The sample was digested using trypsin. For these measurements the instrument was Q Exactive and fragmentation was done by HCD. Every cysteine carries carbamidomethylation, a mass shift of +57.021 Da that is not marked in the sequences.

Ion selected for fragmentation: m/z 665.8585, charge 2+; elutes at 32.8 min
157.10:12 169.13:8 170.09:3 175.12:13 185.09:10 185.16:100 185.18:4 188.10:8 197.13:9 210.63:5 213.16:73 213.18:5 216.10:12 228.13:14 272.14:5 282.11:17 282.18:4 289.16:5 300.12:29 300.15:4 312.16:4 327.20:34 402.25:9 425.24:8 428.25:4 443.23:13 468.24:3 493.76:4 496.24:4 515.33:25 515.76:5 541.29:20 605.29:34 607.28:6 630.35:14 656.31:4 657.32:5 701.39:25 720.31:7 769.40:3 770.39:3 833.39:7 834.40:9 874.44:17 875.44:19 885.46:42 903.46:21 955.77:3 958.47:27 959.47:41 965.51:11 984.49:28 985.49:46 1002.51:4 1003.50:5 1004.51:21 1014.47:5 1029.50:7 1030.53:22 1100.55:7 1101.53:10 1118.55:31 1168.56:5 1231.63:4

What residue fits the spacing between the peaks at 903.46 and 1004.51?
Difference 101.05, in line with threonine (T) (residue mass 101.05).

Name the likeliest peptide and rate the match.
* VINTW[+15.9949]ADIINR | 0.90

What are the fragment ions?
185.16: a2, 213.16: b2, 885.46: y7-18, 327.20: b3, 1118.55: y9, 701.39: y6, 515.33: y4, 1004.51: y8, 903.46: y7, 630.35: y5, 228.13: int. IN, 175.12: y1, 443.23: y7-18(2+), 216.10: int. NT, 1101.53: y9-17, 402.25: y3, 188.10: int. NT-28, 1100.55: y9-18, 272.14: y2-17, 289.16: y2, 1231.63: y10, 300.15: int. ADI, 493.76: y8-18(2+), 428.25: b4

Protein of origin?
Photosystem II protein D1 (psbA, P83755), residues 313 to 323.

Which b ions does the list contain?
b2, b3 and b4.

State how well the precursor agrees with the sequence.
-1.2 ppm, based on a calculated m/z of 665.8593.